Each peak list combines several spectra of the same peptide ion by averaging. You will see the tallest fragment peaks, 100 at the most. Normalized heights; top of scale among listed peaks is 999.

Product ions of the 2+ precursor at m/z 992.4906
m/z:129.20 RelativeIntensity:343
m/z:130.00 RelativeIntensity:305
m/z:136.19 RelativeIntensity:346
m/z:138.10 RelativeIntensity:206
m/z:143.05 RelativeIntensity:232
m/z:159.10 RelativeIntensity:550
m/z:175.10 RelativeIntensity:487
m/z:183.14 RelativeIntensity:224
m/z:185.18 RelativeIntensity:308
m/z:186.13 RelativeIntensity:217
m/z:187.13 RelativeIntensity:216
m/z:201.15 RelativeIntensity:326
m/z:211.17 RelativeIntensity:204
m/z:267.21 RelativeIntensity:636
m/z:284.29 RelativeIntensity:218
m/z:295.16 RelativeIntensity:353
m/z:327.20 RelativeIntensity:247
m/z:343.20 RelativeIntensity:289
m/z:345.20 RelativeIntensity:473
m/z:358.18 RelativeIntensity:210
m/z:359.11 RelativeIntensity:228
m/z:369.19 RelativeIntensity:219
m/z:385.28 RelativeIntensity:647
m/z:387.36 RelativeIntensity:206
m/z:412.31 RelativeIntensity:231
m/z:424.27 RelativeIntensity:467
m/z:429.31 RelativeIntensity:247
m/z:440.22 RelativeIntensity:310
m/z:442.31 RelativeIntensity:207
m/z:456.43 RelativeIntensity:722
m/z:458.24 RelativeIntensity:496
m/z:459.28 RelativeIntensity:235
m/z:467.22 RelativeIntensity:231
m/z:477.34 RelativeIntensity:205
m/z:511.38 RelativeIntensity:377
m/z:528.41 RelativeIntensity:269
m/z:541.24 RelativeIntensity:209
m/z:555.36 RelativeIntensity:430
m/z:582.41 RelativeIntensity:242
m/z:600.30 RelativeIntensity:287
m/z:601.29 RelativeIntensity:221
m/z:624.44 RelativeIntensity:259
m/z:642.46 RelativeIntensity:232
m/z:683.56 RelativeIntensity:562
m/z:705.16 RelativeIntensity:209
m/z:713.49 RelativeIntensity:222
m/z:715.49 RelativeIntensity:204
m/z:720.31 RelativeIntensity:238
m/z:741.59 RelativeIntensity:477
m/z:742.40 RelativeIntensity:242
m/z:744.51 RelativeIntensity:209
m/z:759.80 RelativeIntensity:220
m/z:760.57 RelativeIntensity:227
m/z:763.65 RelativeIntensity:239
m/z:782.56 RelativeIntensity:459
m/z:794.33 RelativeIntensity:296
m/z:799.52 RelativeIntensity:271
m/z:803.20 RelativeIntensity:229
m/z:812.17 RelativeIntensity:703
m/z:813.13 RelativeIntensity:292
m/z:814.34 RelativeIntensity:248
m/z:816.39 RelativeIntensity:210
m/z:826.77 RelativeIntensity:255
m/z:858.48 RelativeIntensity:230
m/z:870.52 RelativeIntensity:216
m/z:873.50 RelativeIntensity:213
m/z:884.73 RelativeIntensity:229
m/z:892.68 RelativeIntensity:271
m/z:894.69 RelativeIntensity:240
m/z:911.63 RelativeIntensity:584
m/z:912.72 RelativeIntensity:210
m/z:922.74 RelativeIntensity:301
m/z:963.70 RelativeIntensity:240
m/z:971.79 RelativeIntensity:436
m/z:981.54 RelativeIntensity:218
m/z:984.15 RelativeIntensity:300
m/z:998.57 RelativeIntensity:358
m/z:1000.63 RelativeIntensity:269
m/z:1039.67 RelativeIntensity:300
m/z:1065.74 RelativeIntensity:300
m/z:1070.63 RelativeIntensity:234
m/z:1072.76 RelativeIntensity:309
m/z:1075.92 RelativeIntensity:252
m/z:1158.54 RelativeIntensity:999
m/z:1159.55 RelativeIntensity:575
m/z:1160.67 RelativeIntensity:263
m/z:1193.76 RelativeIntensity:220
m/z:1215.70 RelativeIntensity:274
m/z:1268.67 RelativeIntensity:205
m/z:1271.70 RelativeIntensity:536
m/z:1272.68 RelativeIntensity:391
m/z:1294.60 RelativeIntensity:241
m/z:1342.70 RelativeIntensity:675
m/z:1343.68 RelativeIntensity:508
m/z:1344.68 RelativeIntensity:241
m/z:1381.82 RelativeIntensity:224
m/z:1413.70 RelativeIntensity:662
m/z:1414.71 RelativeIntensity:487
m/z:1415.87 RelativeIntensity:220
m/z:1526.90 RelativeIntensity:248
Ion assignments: 175.10 is y1 | 345.20 is y3 | 741.59 is y7 | 870.52 is y8 | 998.57 is y9 | 1158.54 is y10 | 1271.70 is y11 | 1342.70 is y12 | 1413.70 is y13 | 1526.90 is y14 | 892.68 is y17^2 | 201.15 is b2 | 343.20 is b4 | 458.24 is b5 | 642.46 is b7 | 713.49 is b8 | 327.20 is y3-H2O | 183.14 is b2-H2O | 440.22 is b5-H2O | 624.44 is b7-H2O | 742.40 is y7 13C | 1159.55 is y10 13C | 1272.68 is y11 13C | 1343.68 is y12 13C | 1414.71 is y13 13C
Peptide call: ISAADIAAIC(cam)QEAGMHAVR
ID confidence: confident
Monoisotopic mass: 1982.9666 Da | Order not fixed by the main ion series: I1-S2, A13-H16, A17-V18

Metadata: Material from Zea mays was analysed. Fragmentation was carried out by HCD. Fragment m/z values are accurate only to about 0.5.